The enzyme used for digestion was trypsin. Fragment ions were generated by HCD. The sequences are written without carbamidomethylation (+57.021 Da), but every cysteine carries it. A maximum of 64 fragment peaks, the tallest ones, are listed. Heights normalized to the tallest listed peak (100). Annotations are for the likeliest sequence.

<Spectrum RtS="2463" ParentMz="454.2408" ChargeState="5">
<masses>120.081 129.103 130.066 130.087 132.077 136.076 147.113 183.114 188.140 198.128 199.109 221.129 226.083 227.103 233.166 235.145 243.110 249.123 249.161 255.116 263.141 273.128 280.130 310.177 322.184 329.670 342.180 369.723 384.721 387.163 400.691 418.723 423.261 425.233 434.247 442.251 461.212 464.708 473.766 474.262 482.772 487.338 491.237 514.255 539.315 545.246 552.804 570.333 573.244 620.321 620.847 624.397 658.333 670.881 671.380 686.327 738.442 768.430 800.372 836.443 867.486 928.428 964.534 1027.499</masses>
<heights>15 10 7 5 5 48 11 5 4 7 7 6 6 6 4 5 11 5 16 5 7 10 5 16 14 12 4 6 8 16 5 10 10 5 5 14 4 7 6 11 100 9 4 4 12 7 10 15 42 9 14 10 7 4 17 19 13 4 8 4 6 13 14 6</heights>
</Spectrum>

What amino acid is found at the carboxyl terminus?
K (lysine).

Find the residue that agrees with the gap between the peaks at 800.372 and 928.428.
For a gap of 128.056, the match is glutamine (Q), with residue mass 128.059.

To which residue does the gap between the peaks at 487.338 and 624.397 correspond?
The match is histidine (H): gap 137.059, residue mass 137.059.

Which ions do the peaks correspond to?
147.113 y1; 487.338 y4; 624.397 y5; 738.442 y6; 369.723 y6++; 867.486 y7; 434.247 y7++; 964.534 y8; 482.772 y8++; 322.184 y8+++; 539.315 y9++; 620.847 y10++; 387.163 b3; 573.244 b4; 686.327 b5; 800.372 b6; 400.691 b6++; 928.428 b7; 1027.499 b8; 514.255 b8++; 129.103 y1-H2O; 130.087 y1-NH3; 473.766 y8-H2O++; 474.262 y8-NH3++; 545.246 a4; 658.333 a5; 199.109 internal-PE-CO; 227.103 internal-PE; 235.145 internal-VY-CO; 243.110 internal-NQ; 263.141 internal-VY; 342.180 internal-NQV; 136.076 imm. Y

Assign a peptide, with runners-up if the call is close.
DRDWINQVYLPENHARLK (confidence 99%)

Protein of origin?
1-aminocyclopropane-1-carboxylate synthase-like protein 1 (ACCS, Q96QU6), residues 369 to 386.

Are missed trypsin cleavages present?
Cleavage was missed after R2 and R16, for a total of 2.